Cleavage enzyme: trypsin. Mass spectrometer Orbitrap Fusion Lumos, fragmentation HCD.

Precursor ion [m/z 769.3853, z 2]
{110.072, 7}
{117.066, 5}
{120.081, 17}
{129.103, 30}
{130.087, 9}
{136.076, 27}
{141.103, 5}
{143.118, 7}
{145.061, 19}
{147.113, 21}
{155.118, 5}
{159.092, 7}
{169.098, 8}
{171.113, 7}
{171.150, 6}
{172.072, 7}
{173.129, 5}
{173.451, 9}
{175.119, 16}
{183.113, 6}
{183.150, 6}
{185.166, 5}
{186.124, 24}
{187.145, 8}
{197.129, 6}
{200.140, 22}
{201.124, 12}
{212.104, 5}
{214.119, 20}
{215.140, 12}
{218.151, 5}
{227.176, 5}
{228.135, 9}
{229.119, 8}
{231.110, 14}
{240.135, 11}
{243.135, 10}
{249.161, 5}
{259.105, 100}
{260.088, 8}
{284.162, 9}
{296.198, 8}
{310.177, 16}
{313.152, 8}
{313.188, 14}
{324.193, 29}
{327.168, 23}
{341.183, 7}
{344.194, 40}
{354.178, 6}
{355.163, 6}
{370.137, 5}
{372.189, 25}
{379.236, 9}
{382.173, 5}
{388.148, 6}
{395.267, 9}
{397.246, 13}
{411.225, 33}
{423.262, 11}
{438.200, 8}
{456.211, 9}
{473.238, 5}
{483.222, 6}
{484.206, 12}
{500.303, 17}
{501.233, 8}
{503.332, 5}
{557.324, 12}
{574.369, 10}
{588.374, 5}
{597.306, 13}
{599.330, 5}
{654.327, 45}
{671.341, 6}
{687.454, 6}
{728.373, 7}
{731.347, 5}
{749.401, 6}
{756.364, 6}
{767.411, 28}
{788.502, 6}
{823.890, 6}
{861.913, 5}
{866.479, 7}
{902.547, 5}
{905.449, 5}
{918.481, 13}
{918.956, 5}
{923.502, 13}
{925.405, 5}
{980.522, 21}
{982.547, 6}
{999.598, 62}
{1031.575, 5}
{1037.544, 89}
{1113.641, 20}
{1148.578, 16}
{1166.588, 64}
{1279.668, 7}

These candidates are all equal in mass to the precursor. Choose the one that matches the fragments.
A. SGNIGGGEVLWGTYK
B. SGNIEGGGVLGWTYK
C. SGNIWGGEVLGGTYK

B

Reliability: 99%
Fragment matches:
259.105 → b3
1037.544 → y10
1166.588 → y11
654.327 → y5
344.194 → a4
411.225 → y3
129.103 → y1-H2O
767.411 → y6
136.076 → imm. Y
372.189 → b4
200.140 → int NI-CO
980.522 → y9
147.113 → y1
214.119 → int GGV
145.061 → b2
310.177 → y2
1148.578 → y11-H2O
231.110 → a3
597.306 → y4
923.502 → y8
484.206 → b5-NH3
215.140 → int IE-CO
243.135 → int IE
228.135 → int NI
130.087 → y1-NH3
501.233 → b5
172.072 → int GN
1279.668 → y12
866.479 → y7
171.113 → int LG
159.092 → imm. W
143.118 → int LG-CO
749.401 → y6-H2O
355.163 → b4-NH3
483.222 → b5-H2O
354.178 → b4-H2O
473.238 → a5
117.066 → a2